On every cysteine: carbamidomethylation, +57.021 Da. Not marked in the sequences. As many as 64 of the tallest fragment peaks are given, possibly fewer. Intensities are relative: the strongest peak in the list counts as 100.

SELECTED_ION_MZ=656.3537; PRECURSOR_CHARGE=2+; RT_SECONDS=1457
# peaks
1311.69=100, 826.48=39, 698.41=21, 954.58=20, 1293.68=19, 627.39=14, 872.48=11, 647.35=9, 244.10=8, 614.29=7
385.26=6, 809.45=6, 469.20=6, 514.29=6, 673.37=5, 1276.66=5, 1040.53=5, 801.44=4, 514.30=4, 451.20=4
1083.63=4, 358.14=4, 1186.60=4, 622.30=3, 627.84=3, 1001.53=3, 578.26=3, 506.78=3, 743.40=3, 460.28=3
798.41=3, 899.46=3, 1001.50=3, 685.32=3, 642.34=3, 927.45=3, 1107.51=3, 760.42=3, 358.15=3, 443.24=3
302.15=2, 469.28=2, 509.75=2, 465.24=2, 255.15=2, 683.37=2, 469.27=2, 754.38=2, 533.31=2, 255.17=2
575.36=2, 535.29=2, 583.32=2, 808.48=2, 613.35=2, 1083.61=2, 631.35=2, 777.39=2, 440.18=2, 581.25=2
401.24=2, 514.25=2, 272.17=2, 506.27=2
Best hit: GGNEKQALELPR (99%)
Formula: C55H94N18O19 | Mass error: -1.1 ppm | Bonds covered: 9 of 11
Annotation: 1311.69 -> p, 826.48 -> y7, 698.41 -> y6, 954.58 -> y8, 627.39 -> y5, 647.35 -> p-H2O^2+, 614.29 -> b6, 385.26 -> y3, 809.45 -> y7-NH3, 469.20 -> b5-NH3, 1040.53 -> b10, 514.30 -> y4, 358.14 -> b4, 627.84 -> y11^2+, 798.41 -> b8, 685.32 -> b7, 927.45 -> b9, 469.28 -> y8-NH3^2+, 255.15 -> y2-NH3, 533.31 -> y9-H2O^2+, 808.48 -> y7-H2O, 1083.61 -> y9, 272.17 -> y2

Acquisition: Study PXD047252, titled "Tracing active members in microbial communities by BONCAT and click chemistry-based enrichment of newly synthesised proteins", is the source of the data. Species in the dataset: Saccharomyces cerevisiae and Escherichia coli str. K-12 substr. W3110. Experimental condition: extract: newly synthesised protein eluate (amino acid-blocked streptavidin beads). Proteolysis was carried out with trypsin. MS/MS acquired on Bruker Daltonics timsTOF series.